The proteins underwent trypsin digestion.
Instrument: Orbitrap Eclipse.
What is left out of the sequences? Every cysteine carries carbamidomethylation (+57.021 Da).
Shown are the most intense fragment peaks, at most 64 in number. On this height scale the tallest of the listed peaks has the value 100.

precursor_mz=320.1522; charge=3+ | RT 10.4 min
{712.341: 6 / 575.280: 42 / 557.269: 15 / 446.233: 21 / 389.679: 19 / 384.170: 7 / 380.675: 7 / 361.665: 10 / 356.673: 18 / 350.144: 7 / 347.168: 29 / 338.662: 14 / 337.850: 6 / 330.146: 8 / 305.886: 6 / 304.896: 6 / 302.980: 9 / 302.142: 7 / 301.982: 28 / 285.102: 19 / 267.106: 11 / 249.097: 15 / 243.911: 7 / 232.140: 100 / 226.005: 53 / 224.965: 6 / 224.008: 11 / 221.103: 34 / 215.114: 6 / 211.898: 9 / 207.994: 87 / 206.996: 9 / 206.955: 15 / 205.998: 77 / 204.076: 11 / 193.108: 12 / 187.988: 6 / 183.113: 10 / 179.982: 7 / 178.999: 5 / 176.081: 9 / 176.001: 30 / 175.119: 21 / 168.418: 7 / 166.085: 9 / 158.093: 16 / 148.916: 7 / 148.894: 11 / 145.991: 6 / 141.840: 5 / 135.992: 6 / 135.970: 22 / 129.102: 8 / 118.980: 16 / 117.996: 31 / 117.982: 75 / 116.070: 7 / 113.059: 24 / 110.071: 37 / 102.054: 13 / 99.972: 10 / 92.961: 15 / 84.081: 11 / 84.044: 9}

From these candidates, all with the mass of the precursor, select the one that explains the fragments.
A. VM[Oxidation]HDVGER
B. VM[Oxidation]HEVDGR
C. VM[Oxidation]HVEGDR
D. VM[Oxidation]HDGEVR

Answer: B
Matched b and y ion counts: 5 for A, 8 for B, 6 for C and 5 for D.

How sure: near certain, 99%
Marked peaks: 175.119 [y(1)] | 232.140 [y(2)] | 347.168 [y(3)] | 446.233 [y(4)] | 575.280 [y(5)] | 712.341 [y(6)] | 356.673 [y(6)(2+)] | 384.170 [b(3)] | 158.093 [y(1)-NH3] | 215.114 [y(2)-NH3] | 557.269 [y(5)-H2O] | 183.113 [b(2)-CH4SO] | 84.044 [imm. E-H2O] | 102.054 [imm. E] | 110.071 [imm. H]